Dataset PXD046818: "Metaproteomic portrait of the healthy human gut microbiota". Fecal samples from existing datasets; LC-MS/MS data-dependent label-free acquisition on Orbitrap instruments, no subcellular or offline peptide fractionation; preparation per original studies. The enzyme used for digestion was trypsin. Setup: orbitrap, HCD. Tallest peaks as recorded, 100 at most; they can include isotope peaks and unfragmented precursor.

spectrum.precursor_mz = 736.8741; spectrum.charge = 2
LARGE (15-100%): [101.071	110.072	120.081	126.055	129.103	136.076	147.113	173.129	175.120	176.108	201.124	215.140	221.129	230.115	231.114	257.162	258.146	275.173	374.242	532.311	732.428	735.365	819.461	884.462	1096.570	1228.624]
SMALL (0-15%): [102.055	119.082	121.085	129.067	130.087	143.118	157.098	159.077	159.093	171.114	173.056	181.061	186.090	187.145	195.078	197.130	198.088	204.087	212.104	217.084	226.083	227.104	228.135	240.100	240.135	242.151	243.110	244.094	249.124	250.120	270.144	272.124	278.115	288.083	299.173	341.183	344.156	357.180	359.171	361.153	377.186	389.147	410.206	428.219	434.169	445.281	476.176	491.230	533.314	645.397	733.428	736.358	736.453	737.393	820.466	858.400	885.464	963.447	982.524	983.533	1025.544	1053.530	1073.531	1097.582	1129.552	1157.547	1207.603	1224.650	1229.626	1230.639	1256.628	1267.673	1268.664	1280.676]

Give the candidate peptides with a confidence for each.
FTQNYSSLSAVQK - 99%

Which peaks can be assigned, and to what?
101.07: immonium Q, 120.08: immonium F, 121.09: immonium F isotope, 129.10: y1-H2O, 130.09: y1-NH3, 136.08: immonium Y, 143.12: internal AV-CO, 147.11: y1, 159.08: internal SA, 171.11: internal AV, 173.13: internal SL-CO, 201.12: internal SL, 212.10: internal TQ-H2O, 221.13: a2, 228.14: internal VQ, 230.12: internal TQ, 231.11: b2-H2O, 243.11: internal QN, 249.12: b2, 250.12: internal NY-CO, 257.16: y2-H2O, 258.15: y2-NH3, 275.17: y2, 278.12: internal NY, 299.17: internal AVQ, 344.16: internal TQN, 359.17: b3-H2O, 374.24: y3, 377.19: b3, 445.28: y4, 491.23: b4, 532.31: y5, 533.31: y5 isotope, 645.40: y6, 732.43: y7, 733.43: y7 isotope, 819.46: y8, 820.47: y8 isotope, 982.52: y9, 983.53: y9 isotope, 1096.57: y10, 1097.58: y10 isotope, 1207.60: y11-NH3